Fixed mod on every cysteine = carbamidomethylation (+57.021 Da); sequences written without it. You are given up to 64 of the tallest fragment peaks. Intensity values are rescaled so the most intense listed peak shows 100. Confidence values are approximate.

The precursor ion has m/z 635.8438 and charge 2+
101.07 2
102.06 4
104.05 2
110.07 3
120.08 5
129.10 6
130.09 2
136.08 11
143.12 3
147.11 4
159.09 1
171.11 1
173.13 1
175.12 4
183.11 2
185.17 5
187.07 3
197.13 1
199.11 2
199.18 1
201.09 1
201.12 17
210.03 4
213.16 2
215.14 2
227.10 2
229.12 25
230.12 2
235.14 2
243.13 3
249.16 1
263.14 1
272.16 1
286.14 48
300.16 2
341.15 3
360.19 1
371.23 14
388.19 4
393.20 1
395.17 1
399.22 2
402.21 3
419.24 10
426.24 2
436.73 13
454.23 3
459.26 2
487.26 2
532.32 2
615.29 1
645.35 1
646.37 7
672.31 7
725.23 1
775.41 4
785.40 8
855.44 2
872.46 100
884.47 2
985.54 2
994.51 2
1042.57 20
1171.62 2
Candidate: VEGLPENIPFR, 99%
PTMs: none
Formula: C58H91N15O17
Calculated mass: 1269.6717 Da
Mass error: +1.0 ppm
Share of listed intensity explained: 75%
Protein match: General transcription factor II-I (GTF2I, P78347)
Position in protein: 504-514
Taxon: Homo sapiens
Order not fixed by the main ion series: P9-F10
Annotated peaks:
imm. E	102.06
imm. F	120.08
internal GL-CO	143.12
internal GL	171.11
y1	175.12
internal EG	187.07
internal PE-CO	199.11
a2	201.12
internal PE	227.10
b2	229.12
b3	286.14
internal EGL	300.16
internal PEN	341.15
a4	371.23
b4	399.22
y3-NH3	402.21
y3	419.24
y7 2+	436.73
internal LPEN	454.23
y4	532.32
y5	646.37
y6	775.41
y7-NH3	855.44
y7	872.46
y8	985.54
y9	1042.57
y10	1171.62

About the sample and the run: Taxon: Homo sapiens. Conditions of this sample: material: lung tissue; clinical group: lung adenocarcinoma tumor; method: nanoLC-MS/MS, Q Exactive Plus, data-dependent, label-free. For these spectra the fragmentation method was HCD.